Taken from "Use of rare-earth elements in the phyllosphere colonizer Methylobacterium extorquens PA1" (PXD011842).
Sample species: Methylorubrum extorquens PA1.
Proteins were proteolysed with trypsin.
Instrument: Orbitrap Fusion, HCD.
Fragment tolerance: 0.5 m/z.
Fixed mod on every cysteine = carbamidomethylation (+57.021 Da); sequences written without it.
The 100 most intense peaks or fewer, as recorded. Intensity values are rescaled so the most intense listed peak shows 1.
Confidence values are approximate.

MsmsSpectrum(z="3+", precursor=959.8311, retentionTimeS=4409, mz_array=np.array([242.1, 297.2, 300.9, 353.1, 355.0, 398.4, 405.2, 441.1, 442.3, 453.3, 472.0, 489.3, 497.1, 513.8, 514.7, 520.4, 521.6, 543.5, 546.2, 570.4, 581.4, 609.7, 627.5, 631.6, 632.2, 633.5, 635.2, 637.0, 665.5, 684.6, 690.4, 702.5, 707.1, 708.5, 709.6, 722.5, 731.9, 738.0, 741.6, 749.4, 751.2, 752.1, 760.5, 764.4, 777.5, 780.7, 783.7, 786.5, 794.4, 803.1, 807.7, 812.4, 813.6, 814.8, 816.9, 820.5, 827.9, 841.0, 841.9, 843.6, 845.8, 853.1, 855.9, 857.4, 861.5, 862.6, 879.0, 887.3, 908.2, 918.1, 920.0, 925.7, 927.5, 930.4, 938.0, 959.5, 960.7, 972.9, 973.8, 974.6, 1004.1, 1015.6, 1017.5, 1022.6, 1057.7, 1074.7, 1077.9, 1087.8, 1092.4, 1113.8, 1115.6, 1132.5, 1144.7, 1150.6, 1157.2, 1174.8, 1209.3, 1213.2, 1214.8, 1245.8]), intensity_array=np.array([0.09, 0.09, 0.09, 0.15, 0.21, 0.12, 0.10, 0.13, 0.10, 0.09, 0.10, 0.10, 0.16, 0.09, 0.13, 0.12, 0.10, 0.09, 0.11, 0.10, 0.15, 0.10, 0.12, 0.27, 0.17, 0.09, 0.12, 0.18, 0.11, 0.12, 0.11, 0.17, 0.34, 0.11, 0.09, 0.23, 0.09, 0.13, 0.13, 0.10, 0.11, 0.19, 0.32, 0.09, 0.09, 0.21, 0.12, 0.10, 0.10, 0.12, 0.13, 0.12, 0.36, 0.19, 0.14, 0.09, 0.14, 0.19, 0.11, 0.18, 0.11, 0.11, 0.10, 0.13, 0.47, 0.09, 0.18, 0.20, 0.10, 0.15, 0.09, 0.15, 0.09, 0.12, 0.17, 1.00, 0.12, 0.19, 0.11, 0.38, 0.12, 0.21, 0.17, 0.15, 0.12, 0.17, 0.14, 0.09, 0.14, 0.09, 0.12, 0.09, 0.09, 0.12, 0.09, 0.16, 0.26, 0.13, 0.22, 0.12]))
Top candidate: LRQVSTTTQEQMGATASLITESLQGAR (near certain, 99%)
PTMs: none
Elemental formula: C118H205N37O44S
Intensity explained: 20%
Measured neutral mass: 2876.471 Da
Stretches of unproven order: L1-Q3, V4-T7, T8-Q9, G13-T15, S22-R27
Interpreted peaks: 398.4 (b3) | 631.6 (y6) | 637.0 (b11^2) | 702.5 (b12^2) | 738.0 (y15^2) | 760.5 (y7) | 786.5 (b7) | 816.9 (b15^2) | 861.5 (y8) | 862.6 (y8 isotope) | 974.6 (y9) | 1015.6 (b9) | 1087.8 (y10) | 1144.7 (b10) | 1174.8 (y11) | 1245.8 (y12)